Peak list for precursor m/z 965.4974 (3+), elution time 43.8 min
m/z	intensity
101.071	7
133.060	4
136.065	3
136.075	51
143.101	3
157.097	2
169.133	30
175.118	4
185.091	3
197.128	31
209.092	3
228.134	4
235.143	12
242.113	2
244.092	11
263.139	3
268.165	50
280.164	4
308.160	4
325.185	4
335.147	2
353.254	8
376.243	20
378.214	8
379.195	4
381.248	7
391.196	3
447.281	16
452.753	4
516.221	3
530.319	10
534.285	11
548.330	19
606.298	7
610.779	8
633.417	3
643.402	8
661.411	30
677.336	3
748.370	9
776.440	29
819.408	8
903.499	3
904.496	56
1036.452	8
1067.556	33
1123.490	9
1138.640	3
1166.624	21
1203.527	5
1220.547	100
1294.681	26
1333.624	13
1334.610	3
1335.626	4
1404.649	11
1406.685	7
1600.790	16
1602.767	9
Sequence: [iTRAQ8plex]-AATLN[Deamidated]QYVQPVALPSGC[Carbamidomethyl]AAAGTLC[Carbamidomethyl]R
Est. probability: 0.99
Molecular formula: C117[13C]7H204N35[15N]O39S2 | Theoretical neutral mass: 2893.4733 Da | Error: -1.0 ppm | Backbone bonds with an ion: 20 of 24 | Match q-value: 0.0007 | Order taken from the database: P10-V11, G16-C17, G21-L23
Explained peaks:
y1 175.118
y2 335.147
y5 606.298
y6 677.336
y7 748.370
y8 819.408
y10 1036.452
y11 1123.490
y12 1220.547
y12^2 610.779
y13 1333.624
y14 1404.649
y16 1600.790
b1 376.243
b2 447.281
b3 548.330
b4 661.411
b5 776.440
b6 904.496
b7 1067.556
b8 1166.624
b9 1294.681
y12-NH3 1203.527
b3-H2O 530.319
b4-H2O 643.402
a4 633.417
internal-PS-CO 157.097
internal-PV-CO 169.133
internal-PS 185.091
internal-PV 197.128
internal-VQ 228.134
internal-YV-CO 235.143
internal-PSG 242.113
internal-N[Deamidated]Q 244.092
internal-YV 263.139
internal-PVA 268.165
internal-VQP 325.185
internal-PVAL 381.248
internal-QYV 391.196
imm Q 101.071
imm Y 136.075

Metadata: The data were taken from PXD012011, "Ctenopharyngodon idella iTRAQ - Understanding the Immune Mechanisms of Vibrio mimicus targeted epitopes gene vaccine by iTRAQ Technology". The sample is from Ctenopharyngodon idella. Protein cleavage by trypsin. Mass spectrometer used: Q Exactive.